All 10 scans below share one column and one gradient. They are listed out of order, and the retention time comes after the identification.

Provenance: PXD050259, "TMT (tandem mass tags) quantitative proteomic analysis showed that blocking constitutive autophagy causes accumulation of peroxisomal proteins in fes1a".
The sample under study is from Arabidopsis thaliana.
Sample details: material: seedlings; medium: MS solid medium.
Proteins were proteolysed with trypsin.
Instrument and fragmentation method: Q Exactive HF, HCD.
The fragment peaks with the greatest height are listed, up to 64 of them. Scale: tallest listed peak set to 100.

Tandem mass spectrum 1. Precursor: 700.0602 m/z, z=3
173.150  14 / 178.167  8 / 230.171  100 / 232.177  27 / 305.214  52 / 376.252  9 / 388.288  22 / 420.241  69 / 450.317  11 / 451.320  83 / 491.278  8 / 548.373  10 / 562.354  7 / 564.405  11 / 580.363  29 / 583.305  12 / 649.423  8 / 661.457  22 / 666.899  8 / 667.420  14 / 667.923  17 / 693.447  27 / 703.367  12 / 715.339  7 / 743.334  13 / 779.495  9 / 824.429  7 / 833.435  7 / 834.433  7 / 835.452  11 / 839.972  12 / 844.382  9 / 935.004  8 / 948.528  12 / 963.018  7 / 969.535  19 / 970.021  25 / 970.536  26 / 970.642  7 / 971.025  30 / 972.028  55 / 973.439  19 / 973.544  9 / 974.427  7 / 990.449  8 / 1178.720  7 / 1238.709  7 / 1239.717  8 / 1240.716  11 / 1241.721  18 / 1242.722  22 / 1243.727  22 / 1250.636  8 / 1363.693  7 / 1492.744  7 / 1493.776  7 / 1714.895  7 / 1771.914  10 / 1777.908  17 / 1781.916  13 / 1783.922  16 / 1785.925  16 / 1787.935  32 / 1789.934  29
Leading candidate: (tmtpro)-DYC(cam)TEK(tmtpro)LEK(tmtpro) (0.99)
Explained peaks:
y1	451.32
b1	420.24
intact tag	305.21
y2	580.36
y3	693.45
b3	743.33
y8++	839.97
b2	583.31
b6++	703.37
b4	844.38
y2-H2O	562.35
a3	715.34
b8++	824.43
Eluted at 45.5 min

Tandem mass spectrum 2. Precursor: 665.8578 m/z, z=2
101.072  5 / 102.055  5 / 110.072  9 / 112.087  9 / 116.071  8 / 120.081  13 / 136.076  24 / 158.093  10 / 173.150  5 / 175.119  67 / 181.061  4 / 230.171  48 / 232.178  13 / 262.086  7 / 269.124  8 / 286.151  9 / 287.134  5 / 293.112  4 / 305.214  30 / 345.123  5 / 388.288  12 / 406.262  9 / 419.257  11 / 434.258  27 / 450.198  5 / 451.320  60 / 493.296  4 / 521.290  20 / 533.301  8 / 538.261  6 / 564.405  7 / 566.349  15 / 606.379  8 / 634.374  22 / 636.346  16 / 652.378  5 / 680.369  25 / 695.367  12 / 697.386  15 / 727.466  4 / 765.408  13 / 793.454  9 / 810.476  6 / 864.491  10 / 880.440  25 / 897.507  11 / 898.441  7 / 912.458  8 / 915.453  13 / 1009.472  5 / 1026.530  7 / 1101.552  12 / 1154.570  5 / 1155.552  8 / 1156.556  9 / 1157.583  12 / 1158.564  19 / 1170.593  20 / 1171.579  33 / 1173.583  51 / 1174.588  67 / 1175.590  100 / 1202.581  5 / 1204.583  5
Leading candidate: (tmtpro)-NGGFIAYER (0.99)
Explained peaks:
y1	175.12
intact tag	305.21
b4	680.37
immonium Y	136.08
immonium F	120.08
b1	419.26
y1-NH3	158.09
b6	864.49
y2-H2O	286.15
immonium R-NH3	112.09
b5	793.45
y8	912.46
b3	533.30
y4	538.26
y3-NH3	450.20
immonium E	102.06
a4	652.38
y2-NH3	287.13
Eluted at 47.6 min

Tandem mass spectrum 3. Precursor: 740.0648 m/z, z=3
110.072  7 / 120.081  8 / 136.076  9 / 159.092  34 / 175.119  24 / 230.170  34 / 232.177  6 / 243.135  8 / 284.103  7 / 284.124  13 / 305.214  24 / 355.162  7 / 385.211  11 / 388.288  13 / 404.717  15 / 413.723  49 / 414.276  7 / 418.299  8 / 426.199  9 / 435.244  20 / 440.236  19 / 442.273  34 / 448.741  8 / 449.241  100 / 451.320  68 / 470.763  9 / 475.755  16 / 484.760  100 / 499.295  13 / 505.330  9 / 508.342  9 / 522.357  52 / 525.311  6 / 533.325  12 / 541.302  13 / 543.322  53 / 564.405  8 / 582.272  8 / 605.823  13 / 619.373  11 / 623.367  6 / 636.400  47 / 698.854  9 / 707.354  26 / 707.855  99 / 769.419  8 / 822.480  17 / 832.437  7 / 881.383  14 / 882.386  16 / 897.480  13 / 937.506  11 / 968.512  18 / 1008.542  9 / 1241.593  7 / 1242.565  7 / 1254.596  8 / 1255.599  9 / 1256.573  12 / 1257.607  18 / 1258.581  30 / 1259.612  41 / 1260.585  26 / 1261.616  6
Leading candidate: (tmtpro)-HTPEGAALEADWNAK(tmtpro) (0.99)
Explained peaks:
b6++	449.24
b7++	484.76
y1	451.32
b2	543.32
y2	522.36
b5++	413.72
y3	636.40
b1	442.27
immonium W	159.09
intact tag	305.21
b6-H2O++	440.24
b7	968.51
y4	822.48
b7-H2O++	475.76
b5-H2O++	404.72
b9++	605.82
int PEG	284.12
b6	897.48
b8++	541.30
b4++	385.21
y5	937.51
y3-NH3	619.37
b11++	698.85
y6	1008.54
y2-NH3	505.33
int PEGAA	426.20
int LE	243.14
b4	769.42
int PEGA	355.16
immonium H	110.07
a1	414.28
b2-H2O	525.31
Eluted at 55.6 min

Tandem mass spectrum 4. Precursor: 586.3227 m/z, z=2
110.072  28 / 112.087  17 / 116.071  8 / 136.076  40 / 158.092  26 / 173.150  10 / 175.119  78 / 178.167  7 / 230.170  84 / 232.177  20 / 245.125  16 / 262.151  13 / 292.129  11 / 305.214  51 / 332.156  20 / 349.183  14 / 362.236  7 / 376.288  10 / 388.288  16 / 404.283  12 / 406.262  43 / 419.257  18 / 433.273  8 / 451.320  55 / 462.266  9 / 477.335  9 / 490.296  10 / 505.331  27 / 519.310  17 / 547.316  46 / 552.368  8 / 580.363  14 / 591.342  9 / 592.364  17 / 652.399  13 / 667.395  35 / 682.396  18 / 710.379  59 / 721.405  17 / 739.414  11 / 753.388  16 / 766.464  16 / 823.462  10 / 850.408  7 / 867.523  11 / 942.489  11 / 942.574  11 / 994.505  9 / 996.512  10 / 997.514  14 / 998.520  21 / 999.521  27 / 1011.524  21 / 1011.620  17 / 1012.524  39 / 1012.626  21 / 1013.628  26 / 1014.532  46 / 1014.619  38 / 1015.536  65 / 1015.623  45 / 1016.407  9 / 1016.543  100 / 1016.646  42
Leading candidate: (tmtpro)-NAGYISSR (0.99)
Explained peaks:
y1	175.12
b4	710.38
intact tag	305.21
b3	547.32
immonium Y	136.08
y1-NH3	158.09
y3-NH3	332.16
b1	419.26
immonium R-NH3	112.09
y7	753.39
y2-NH3	245.13
y3	349.18
y2	262.15
int AGY	292.13
b5	823.46
b2	490.30
y4	462.27
Eluted at 24.1 min

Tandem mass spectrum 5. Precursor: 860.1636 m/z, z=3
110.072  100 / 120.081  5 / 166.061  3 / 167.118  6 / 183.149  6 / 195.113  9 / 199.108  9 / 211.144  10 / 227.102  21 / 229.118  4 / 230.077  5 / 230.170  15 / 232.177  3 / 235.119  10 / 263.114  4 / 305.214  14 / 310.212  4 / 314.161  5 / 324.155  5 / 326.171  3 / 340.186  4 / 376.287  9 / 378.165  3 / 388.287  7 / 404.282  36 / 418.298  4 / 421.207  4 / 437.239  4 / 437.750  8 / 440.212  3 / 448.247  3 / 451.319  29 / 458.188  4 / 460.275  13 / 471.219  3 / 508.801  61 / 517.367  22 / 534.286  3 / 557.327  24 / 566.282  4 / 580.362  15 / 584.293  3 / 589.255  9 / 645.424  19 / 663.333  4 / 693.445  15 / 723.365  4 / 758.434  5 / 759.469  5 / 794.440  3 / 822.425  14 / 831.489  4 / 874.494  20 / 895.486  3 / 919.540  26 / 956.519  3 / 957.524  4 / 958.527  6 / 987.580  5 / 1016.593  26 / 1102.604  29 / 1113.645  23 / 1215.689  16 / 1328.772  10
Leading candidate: (tmtpro)-VLQNDIDLLHPPPELEK(tmtpro) (0.99)
Explained peaks:
immonium H	110.07
y6++	508.80
b1	404.28
y1	451.32
b7	1102.60
y5	919.54
y6	1016.59
y7++	557.33
y7	1113.65
b2	517.37
int PE	227.10
b5	874.49
b3	645.42
b8	1215.69
y3	693.45
y2	580.36
intact tag	305.21
y5++	460.28
int HP	235.12
b9	1328.77
int PP	195.11
a1	376.29
int PE-CO	199.11
y14-H2O++	958.53
int PP-CO	167.12
b4	759.47
b6	987.58
int ND	230.08
int PPE	324.16
int NDID	458.19
int PEL	340.19
int PPELE	566.28
int PPPE	421.21
int PPPELE	663.33
int DI	229.12
int PPEL	437.24
int LQND	471.22
Eluted at 75.8 min

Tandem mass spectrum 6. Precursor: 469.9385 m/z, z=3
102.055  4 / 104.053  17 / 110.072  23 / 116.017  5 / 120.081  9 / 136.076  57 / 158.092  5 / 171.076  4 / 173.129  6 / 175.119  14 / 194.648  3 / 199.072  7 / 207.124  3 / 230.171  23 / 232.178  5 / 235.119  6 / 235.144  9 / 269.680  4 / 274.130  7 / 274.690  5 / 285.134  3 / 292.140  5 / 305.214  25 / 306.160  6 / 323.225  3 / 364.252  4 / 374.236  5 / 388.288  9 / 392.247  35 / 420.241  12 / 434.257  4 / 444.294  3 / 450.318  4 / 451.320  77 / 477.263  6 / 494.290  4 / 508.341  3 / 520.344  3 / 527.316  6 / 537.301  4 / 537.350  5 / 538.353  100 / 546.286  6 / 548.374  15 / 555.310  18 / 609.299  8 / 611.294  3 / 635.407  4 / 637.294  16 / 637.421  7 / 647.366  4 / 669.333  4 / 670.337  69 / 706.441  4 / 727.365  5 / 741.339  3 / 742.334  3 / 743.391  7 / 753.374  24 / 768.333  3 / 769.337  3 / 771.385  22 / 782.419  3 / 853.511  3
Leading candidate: (tmtpro)-SYDTVSK(tmtpro) (0.98)
Explained peaks:
y2	538.35
y1	451.32
b3	670.34
immonium Y	136.08
b1	392.25
intact tag	305.21
b4-H2O	753.37
b4	771.39
b2	555.31
y3	637.42
a4	743.39
a2	527.32
b2-H2O	537.30
a1	364.25
y2++	269.68
y2-H2O	520.34
Eluted at 36.0 min

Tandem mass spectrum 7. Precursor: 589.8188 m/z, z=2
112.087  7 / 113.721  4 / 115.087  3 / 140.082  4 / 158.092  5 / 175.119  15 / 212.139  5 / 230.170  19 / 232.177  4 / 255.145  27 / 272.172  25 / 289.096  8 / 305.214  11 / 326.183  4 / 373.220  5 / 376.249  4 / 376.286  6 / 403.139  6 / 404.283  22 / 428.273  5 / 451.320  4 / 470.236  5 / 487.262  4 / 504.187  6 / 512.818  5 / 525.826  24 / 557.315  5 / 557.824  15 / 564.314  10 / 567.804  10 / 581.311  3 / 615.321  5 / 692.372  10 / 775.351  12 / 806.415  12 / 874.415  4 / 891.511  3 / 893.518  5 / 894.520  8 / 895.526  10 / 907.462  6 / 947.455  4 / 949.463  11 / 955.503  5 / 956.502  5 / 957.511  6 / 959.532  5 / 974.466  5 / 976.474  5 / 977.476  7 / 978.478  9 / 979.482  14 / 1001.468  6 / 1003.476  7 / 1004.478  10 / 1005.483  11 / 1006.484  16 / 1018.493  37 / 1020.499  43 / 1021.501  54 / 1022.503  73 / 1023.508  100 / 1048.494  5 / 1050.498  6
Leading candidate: (tmtpro)-VC(cam)QNTPR (0.99)
Explained peaks:
y2-NH3	255.15
y2	272.17
b1	404.28
y1	175.12
b4	806.42
y6	775.35
intact tag	305.21
b3	692.37
b2	564.31
immonium R-NH3	112.09
a1	376.29
int C(cam)QN	403.14
b5	907.46
int C(cam)QNT	504.19
y1-NH3	158.09
y4-NH3	470.24
y5	615.32
y3	373.22
y4	487.26
Eluted at 17.9 min

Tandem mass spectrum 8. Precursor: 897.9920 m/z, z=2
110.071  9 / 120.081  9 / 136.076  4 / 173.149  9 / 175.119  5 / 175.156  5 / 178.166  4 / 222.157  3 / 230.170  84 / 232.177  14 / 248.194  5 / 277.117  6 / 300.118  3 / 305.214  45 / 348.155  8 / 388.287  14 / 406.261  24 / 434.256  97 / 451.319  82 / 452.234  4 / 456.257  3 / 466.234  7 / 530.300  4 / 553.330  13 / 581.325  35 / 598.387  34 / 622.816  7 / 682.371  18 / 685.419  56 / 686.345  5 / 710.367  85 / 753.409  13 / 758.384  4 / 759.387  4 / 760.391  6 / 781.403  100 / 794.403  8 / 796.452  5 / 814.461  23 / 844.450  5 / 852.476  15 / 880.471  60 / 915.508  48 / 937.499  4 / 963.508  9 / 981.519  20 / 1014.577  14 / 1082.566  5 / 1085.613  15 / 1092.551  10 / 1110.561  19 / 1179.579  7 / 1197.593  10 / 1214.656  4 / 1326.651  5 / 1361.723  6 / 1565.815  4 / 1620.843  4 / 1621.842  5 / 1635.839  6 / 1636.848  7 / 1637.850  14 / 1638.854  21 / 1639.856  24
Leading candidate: (tmtpro)-EFEAVTESFK(tmtpro) (0.99)
Explained peaks:
b4	781.40
b1	434.26
b3	710.37
y1	451.32
b5	880.47
y3	685.42
y5	915.51
intact tag	305.21
b2	581.33
y2	598.39
a1	406.26
y4	814.46
b6	981.52
b7	1110.56
a3	682.37
a5	852.48
y7	1085.61
y6	1014.58
a4	753.41
a2	553.33
b8	1197.59
b7-H2O	1092.55
b6-H2O	963.51
immonium F	120.08
int FEA	348.16
b8-H2O	1179.58
int FE	277.12
y9	1361.72
b9-H2O	1326.65
y4-H2O	796.45
a7	1082.57
y8	1214.66
Eluted at 74.4 min

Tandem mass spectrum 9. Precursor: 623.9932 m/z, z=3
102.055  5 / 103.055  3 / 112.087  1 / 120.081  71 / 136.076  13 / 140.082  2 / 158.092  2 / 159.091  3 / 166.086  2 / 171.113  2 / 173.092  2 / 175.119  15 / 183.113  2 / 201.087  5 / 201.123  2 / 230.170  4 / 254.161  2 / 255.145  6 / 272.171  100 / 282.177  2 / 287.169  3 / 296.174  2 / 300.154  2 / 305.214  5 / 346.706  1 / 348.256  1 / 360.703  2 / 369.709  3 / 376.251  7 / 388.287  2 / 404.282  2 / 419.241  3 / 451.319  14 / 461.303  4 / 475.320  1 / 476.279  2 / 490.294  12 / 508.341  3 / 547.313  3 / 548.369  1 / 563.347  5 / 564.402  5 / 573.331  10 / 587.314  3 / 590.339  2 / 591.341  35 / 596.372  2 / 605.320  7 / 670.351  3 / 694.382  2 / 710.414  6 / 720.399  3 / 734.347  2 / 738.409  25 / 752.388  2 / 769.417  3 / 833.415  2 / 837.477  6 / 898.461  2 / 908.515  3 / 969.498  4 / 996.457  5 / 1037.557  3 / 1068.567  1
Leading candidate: (tmtpro)-ANTFVAEVM(ox)SLDPR (0.99)
Explained peaks:
y2	272.17
immonium F	120.08
b3	591.34
b4	738.41
y1	175.12
b2	490.29
b3-H2O	573.33
b1	376.25
b5	837.48
a4	710.41
y2-NH3	255.15
int AE	201.09
intact tag	305.21
immonium E	102.06
a3	563.35
y9-CH4SO	969.50
y6-CH4SO	670.35
b6	908.52
b4-H2O	720.40
y5	587.31
y7-CH4SO	769.42
b7	1037.56
int VA	171.11
y2-H2O	254.16
y8-CH4SO	898.46
int VAE	300.15
y6	734.35
int SL	201.12
int AE-CO	173.09
int SL-H2O	183.11
y1-NH3	158.09
y7	833.42
y10-CH4SO	1068.57
immonium R-NH3	112.09
a1	348.26
Eluted at 76.5 min

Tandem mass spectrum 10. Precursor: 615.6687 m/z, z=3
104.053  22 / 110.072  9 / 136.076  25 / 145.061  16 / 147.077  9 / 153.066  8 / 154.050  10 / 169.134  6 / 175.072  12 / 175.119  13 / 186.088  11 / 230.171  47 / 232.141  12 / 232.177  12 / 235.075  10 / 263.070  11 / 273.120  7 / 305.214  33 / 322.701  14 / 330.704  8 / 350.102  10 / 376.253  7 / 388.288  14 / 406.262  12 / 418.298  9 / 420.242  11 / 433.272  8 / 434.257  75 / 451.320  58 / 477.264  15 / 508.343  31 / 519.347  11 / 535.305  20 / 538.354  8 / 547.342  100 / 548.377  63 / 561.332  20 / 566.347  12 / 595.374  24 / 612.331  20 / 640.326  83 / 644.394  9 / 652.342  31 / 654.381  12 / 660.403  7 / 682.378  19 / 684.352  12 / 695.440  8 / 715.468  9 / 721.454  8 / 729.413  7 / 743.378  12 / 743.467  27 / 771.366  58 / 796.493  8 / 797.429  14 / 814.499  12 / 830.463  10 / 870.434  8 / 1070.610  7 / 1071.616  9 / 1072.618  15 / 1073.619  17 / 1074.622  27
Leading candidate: (tmtpro)-EIPVASM(ox)DSSGK(tmtpro) (0.99)
Explained peaks:
b2	547.34
b1	434.26
y1	451.32
intact tag	305.21
y2	508.34
b4	743.47
y3	595.37
immonium M	104.05
y5	797.43
b5	814.50
a1	406.26
a2	519.35
int SM(ox)D	350.10
a4	715.47
b3	644.39
b5-H2O	796.49
Eluted at 42.7 min